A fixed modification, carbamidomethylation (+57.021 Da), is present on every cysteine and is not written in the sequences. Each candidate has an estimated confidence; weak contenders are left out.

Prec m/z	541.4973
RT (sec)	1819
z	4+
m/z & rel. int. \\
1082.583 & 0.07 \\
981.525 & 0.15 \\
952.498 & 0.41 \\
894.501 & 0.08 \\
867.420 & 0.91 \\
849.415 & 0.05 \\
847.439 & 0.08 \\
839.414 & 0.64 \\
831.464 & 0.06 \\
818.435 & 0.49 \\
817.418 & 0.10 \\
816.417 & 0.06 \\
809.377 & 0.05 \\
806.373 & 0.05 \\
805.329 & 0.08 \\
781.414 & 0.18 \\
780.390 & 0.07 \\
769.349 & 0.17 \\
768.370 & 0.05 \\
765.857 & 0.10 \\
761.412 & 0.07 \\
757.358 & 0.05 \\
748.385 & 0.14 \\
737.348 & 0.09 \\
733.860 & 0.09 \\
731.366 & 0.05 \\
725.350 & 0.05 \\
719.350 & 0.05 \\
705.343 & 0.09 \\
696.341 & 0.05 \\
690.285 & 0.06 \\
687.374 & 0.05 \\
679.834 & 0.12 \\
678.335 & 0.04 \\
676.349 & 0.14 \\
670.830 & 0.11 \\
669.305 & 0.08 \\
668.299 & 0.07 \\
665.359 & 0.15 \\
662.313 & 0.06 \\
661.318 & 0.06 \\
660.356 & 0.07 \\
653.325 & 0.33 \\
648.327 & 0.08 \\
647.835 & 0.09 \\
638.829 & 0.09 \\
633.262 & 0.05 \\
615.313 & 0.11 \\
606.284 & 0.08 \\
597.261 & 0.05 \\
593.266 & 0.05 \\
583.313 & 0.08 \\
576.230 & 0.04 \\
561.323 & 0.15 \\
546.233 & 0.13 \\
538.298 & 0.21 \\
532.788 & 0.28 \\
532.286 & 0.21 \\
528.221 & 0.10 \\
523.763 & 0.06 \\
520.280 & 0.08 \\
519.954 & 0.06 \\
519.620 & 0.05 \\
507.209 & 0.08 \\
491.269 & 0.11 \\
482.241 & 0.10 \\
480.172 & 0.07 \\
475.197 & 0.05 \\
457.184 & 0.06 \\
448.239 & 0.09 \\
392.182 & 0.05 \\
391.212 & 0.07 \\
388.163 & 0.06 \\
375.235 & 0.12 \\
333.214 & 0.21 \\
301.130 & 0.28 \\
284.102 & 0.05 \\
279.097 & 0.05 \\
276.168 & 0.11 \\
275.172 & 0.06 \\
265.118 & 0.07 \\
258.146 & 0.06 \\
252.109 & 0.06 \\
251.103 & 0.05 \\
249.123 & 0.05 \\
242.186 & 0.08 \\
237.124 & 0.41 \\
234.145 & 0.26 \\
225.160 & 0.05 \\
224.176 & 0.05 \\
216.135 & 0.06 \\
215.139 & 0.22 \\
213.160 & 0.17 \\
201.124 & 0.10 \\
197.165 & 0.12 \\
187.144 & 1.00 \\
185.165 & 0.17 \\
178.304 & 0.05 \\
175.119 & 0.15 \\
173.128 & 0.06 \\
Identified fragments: y1 = 175.119 | y2 = 276.168 | b2 = 301.130 | y3 = 375.235 | b3 = 388.163 | y6^2 = 391.212 | b4-H2O = 457.184 | b4 = 475.197 | y8^2 = 491.269 | y4-H2O = 520.280 | b5-H2O = 528.221 | y9-H2O^2 = 532.788 | y4 = 538.298 | b5 = 546.233 | y10-CH4SO^2 = 583.313 | y10^2 = 615.313 | b6 = 633.262 | y11-CH4SO^2 = 647.835 | y5 = 653.325 | y11-H2O^2 = 670.830 | y11^2 = 679.834 | b7 = 690.285 | y13-CH4SO^2 = 733.860 | y12^2 = 737.348 | y13^2 = 765.857 | y6 = 781.414 | y14^2 = 809.377 | y7 = 894.501 | y8 = 981.525 | y9 = 1082.583
Best match: YHSSASGDEM(+15.99)TSLKDYVTR
Match confidence: almost certain, 99%
Mods: oxidation on M10
Intensity explained: 28%
Bonds covered: 17 of 18
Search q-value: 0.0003
Precursor neutral mass: 2161.960 Da
Residues the ladder does not order: Y1-H2

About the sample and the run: Experimental condition: organism: Dichocoenia stokesii; material: coral nubbin (tissue with skeleton). Proteins were digested with trypsin. Spectrometer: Orbitrap Fusion Lumos.